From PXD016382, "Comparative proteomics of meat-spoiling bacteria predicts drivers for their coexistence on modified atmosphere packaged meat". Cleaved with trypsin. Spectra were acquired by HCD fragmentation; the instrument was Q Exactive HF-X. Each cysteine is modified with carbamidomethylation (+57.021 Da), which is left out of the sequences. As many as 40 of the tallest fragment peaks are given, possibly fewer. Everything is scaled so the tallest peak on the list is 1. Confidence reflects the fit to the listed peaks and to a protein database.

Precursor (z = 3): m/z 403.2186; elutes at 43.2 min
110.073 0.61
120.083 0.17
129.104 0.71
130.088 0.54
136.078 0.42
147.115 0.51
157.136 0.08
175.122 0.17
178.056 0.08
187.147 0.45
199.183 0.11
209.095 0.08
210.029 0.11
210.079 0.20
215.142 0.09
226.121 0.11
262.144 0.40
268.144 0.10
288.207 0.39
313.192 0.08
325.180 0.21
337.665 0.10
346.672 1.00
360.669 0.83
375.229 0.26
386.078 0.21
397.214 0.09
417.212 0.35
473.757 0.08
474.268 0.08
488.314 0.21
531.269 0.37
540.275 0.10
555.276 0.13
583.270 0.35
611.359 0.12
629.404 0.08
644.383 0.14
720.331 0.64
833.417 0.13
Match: [Gln->pyro-Glu]-QRWEHLIDK
ID confidence: very strong
Modifications: cyclisation to pyroglutamate on the N-terminus | Formula: C55H82N16O15 | Monoisotopic mass: 1206.6146 Da | Cleavages seen: 6 of 8
Fragment matches: Imm-H = 110.073, y1-H2O = 129.104, y1-NH3 = 130.088, y1 = 147.115, y2 = 262.144, b2 = 268.144, y5++ = 313.192, b5++ = 360.669, y3 = 375.229, precursor-H2O+++ = 397.214, b6++ = 417.212, b7++ = 473.757, y4 = 488.314, b8++ = 531.269, a4 = 555.276, b4 = 583.270, b5 = 720.331, b6 = 833.417